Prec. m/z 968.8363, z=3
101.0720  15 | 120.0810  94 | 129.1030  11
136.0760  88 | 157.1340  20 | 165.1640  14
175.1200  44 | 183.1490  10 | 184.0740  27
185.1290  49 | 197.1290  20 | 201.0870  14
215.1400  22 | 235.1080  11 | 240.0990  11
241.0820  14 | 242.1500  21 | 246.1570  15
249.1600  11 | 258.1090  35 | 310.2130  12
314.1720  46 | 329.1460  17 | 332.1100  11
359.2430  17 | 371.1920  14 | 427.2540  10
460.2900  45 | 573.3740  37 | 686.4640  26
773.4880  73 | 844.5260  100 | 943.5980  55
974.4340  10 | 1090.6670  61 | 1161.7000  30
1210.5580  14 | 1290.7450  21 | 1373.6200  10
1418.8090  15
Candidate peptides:
1. IAEITDDFSFAYIQEAFVASLLTIAR, probability 99%
Modifications: none
Formula: C135H206N30O41
Theoretical neutral mass: 2903.4957 Da
Cleavages seen: 18 of 25
Protein: ATP-dependent Zn protease (NCU05160, Q7S8H3)
Matched peaks:
101.07: Q immonium
120.08: F immonium
136.08: Y immonium
157.13: a2
175.12: y1
185.13: b2
197.13: IT-H2O internal
201.09: AE internal
215.14: IT internal
235.11: FS internal
240.10: QE-H2O internal
242.15: IQ internal
246.16: y2
258.11: QE internal
314.17: b3
329.15: QEA internal
332.11: TDD internal
359.24: y3
371.19: IQE internal
427.25: b4
460.29: y4
573.37: y5
686.46: y6
773.49: y7
844.53: y8
943.60: y9
1090.67: y10
1161.70: y11
1210.56: b11
1290.75: y12
1373.62: b12
1418.81: y13

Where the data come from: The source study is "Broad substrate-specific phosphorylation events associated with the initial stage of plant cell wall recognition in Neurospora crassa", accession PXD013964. Sample: Neurospora crassa. Recorded for this sample: strain: FGSC 2489; genotype: wild type; medium: Vogel's salts, pre-grown on 2% sucrose; treatment: D-xylose; dose: 2 mM; time: 2 minute. Enzymatic digestion was performed using trypsin. Which instrument? Q Exactive.